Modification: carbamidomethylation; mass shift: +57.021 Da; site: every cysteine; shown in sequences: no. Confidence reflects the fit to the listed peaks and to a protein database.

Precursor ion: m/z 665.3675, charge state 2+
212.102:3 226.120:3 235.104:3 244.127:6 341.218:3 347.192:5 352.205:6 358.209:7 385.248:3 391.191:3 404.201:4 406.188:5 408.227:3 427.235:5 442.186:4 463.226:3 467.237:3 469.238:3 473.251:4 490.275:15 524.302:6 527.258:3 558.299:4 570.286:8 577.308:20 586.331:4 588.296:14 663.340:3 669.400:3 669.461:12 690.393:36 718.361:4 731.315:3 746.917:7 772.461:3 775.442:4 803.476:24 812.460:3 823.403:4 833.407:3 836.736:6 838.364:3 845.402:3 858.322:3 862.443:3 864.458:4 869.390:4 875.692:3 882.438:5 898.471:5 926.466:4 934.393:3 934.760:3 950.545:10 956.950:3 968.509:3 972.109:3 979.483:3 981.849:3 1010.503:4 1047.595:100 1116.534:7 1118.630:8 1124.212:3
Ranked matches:
  GGPAPFLLSPAFR, probability 99%
Elemental formula: C64H96N16O15; Explained intensity: 52%; Bond coverage: 7 of 12; Precursor neutral mass: 1328.720 Da; Order taken from the database: G1-P3, P10-R13
What each peak is: 1047.595 y9, 690.393 y6, 803.476 y7, 577.308 y5, 490.275 y4, 950.545 y8, 1118.630 y10, 358.209 internal PFL, 524.302 y9(2+), 473.251 y4-NH3, 226.120 internal GPA, 212.102 b3, 527.258 b6

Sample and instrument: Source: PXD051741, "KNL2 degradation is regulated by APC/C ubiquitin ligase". The analysed material came from Arabidopsis thaliana. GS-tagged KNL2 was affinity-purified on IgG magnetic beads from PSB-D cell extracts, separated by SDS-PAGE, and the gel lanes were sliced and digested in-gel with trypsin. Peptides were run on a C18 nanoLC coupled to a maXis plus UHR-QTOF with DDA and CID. Sample conditions: extract: IgG bead affinity purification, in-gel tryptic digest. Enzyme: trypsin. Recorded on maXis.